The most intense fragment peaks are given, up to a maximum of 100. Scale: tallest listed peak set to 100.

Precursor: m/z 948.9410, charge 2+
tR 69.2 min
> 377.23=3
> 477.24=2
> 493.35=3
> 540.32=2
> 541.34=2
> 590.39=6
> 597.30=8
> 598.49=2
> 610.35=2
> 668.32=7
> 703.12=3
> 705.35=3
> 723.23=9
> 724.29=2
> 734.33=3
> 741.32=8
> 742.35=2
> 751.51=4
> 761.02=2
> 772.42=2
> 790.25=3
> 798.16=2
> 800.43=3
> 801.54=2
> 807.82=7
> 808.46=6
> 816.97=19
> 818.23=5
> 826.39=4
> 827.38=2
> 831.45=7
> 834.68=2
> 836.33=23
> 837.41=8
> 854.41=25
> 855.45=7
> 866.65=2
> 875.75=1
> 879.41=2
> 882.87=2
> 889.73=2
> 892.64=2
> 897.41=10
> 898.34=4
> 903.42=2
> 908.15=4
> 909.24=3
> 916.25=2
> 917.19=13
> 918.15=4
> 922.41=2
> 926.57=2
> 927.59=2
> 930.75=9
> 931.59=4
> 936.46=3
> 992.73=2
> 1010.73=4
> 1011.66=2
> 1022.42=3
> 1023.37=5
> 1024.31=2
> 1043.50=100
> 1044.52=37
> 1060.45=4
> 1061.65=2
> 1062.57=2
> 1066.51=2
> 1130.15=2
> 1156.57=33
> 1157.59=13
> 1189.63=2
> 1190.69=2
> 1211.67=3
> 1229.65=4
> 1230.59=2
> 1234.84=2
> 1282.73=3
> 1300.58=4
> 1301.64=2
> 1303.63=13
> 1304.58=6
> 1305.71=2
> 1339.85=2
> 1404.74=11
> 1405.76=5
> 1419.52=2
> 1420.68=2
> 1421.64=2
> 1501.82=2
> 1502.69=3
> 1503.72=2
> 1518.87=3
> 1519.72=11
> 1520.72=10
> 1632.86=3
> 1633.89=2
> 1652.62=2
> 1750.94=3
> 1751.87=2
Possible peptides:
1) TYLDTM[Oxidation]LPDYAGYMVK, probability 0.99
Formula: C86H129N17O27S2
Precursor error: -0.6 ppm
Intensity explained: 66%
Bond coverage: 11 of 15
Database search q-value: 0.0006
Protein match: Oligopeptide transport system substrate-binding protein (SAMN02745229_00303, A0A1M5QH46)
Taxon: Butyrivibrio fibrisolvens
Precursor neutral mass: 1895.867 Da
Marked peaks: y3 (377.23); b4 (493.35); y4 (540.32); y5 (597.30); y5 isotope (598.49); y6 (668.32); b6-H2O (723.23); b6-H2O isotope (724.29); b6 (741.32); b6 isotope (742.35); y14++ (816.97); a7 (826.39); y7 (831.45); b7-H2O (836.33); b7 (854.41); b7 isotope (855.45); y9 (1043.50); y9 isotope (1044.52); b9 (1066.51); y10 (1156.57); y10 isotope (1157.59); b10-H2O (1211.67); b10 (1229.65); b10 isotope (1230.59); b11 (1300.58); b11 isotope (1301.64); y11 (1303.63); y11 isotope (1304.58); y12 (1404.74); y12 isotope (1405.76); y13 (1519.72); b13 (1520.72); y14 (1632.86); y14 isotope (1633.89)

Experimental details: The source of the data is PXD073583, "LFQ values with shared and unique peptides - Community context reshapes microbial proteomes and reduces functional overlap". Conditions of this sample: medium: YCFA medium. Enzyme: trypsin. For these spectra the fragmentation method was CID. Low-resolution MS/MS; allow 0.5 m/z on fragment masses.